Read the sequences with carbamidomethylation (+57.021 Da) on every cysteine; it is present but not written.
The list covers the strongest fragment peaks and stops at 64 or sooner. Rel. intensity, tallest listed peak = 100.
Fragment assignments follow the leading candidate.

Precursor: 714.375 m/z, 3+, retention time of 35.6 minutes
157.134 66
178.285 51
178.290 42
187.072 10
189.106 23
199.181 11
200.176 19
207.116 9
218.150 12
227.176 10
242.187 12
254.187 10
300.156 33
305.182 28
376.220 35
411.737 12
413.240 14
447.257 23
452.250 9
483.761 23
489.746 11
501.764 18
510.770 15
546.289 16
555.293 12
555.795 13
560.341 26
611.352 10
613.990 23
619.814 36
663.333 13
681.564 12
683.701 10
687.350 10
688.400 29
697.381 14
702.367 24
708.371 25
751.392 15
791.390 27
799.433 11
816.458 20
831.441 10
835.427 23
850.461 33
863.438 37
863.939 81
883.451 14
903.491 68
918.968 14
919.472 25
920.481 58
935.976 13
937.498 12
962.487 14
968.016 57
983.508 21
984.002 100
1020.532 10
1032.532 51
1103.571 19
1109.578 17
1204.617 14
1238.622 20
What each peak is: {"y2": 218.150, "y3": 305.182, "y4": 376.220, "y5": 447.257, "y6": 560.341, "y7": 688.400, "y8": 816.458, "y9": 903.491, "y9 2+": 452.250, "y10": 1032.532, "y11": 1103.571, "y12": 1204.617, "b2": 227.176, "b7": 751.392, "b8": 850.461, "b9": 937.498, "b11": 1109.578, "b11 2+": 555.293, "b12": 1238.622, "b12 2+": 619.814, "b13 2+": 663.333, "b15 2+": 791.390, "b17 2+": 883.451, "b18 2+": 918.968, "b19 2+": 962.487, "y8-NH3": 799.433, "y14-NH3 2+": 687.350, "b10-H2O": 1020.532, "b10-H2O 2+": 510.770, "b11-H2O 2+": 546.289, "a2": 199.181, "prec-H2O 3+": 708.371, "b11 2+ iso1": 555.795, "b18 2+ iso1": 919.472}
Possible identities: {"LIAHVGCVSTAESQQLAASAK": "99%"}
Chemical formula: C90H153N27O31S
Protein: N-acetylneuraminate lyase (nanA, P0A6L5)
Position in protein: 76-96
Species: Escherichia coli
Neutral mass: 2140.103 Da
Stretches of unproven order: A3-C7, A20-K21

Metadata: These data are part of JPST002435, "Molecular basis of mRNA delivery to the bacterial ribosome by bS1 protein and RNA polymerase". Source organism: Escherichia coli. The sample: fraction: peptide SEC fraction 8. Protein cleavage by trypsin. Recorded with HCD fragmentation (instrument: Orbitrap Fusion Lumos).